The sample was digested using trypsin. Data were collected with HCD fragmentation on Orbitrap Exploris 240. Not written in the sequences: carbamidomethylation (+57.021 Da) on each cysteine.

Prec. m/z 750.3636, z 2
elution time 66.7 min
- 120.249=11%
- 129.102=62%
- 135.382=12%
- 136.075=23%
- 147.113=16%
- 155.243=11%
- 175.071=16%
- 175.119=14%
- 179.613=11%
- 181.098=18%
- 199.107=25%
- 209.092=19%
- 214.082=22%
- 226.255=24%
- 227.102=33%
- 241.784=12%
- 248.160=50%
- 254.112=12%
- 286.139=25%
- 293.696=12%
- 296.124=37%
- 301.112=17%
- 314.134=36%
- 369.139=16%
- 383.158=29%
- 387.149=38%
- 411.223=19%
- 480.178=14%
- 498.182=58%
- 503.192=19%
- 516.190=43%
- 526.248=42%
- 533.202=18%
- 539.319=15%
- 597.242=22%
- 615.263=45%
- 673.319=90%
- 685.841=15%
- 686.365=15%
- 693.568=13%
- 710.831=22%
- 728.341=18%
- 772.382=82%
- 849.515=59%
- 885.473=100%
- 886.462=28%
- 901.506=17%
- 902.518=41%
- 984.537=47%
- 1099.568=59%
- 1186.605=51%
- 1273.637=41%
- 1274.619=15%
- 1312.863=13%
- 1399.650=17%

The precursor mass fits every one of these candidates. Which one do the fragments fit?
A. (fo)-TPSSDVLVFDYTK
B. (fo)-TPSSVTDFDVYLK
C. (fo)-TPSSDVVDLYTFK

The answer is A. Matched b and y ions stand at 17 for A, 7 for B and 11 for C.

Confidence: 0.90
Labelled peaks: y1-H2O at 129.102, imm Y at 136.075, y1 at 147.113, SS internal at 175.071, a2 at 199.107, b2-H2O at 209.092, b2 at 227.102, y2 at 248.160, a3 at 286.139, b3-H2O at 296.124, b3 at 314.134, b4-H2O at 383.158, PSSD internal at 387.149, y3 at 411.223, b5-H2O at 498.182, b5 at 516.190, y4 at 526.248, b6-H2O at 597.242, b6 at 615.263, y5 at 673.319, y12++ at 685.841, b7 at 728.341, y6 at 772.382, y7 at 885.473, y8 at 984.537, y9 at 1099.568, y10 at 1186.605, y11 at 1273.637